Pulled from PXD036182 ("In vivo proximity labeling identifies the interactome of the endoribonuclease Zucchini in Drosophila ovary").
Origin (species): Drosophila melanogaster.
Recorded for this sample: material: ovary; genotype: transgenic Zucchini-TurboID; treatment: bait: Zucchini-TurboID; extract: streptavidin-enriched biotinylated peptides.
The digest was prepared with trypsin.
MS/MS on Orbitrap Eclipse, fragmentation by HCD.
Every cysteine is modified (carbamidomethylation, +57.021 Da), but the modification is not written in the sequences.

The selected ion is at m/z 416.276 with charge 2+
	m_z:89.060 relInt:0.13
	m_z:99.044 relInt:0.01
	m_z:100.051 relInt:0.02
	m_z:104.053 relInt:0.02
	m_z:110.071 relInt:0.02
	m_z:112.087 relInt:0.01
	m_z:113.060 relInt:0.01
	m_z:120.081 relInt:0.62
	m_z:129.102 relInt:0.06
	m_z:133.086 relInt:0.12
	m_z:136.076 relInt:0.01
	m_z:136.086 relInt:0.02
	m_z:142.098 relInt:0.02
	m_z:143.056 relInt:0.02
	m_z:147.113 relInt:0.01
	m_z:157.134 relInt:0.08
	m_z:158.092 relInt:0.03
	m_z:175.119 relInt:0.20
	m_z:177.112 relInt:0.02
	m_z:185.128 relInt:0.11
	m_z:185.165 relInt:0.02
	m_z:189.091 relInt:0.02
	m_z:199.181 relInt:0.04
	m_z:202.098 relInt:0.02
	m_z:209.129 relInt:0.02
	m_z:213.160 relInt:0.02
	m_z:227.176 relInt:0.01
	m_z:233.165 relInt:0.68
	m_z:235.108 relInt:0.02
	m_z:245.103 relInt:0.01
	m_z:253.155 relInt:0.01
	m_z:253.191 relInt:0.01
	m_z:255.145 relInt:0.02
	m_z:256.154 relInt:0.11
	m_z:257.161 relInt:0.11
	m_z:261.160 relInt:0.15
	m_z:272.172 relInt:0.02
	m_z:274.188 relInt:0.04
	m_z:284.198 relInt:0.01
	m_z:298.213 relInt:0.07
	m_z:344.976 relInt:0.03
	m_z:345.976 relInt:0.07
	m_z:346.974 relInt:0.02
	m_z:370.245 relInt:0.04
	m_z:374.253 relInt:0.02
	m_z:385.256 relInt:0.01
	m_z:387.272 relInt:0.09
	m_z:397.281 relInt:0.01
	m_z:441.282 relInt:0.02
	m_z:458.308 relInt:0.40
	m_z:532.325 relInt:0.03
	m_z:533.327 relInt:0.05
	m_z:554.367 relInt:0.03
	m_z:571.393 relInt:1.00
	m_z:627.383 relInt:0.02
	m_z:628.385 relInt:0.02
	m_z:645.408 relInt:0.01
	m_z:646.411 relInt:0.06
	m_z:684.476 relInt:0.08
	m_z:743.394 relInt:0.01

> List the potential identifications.
FIIAIVR
Assignment confidence: almost certain, 99%

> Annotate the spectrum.
175.119 y1
274.188 y2
387.272 y3
458.308 y4
571.393 y5
684.476 y6
261.160 b2
158.092 y1-NH3
257.161 y2-NH3
370.245 y3-NH3
441.282 y4-NH3
554.367 y5-NH3
233.165 a2
157.134 int IA-CO
185.128 int IA
185.165 int IV-CO
199.181 int II-CO
213.160 int IV
227.176 int II
284.198 int AIV
298.213 int IIA
397.281 int IAIV
112.087 Imm-R-NH3
120.081 Imm-F

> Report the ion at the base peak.
m/z 571.393 is y5: the last 5 residues (IAIVR), charge 1+.

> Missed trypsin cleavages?
Zero.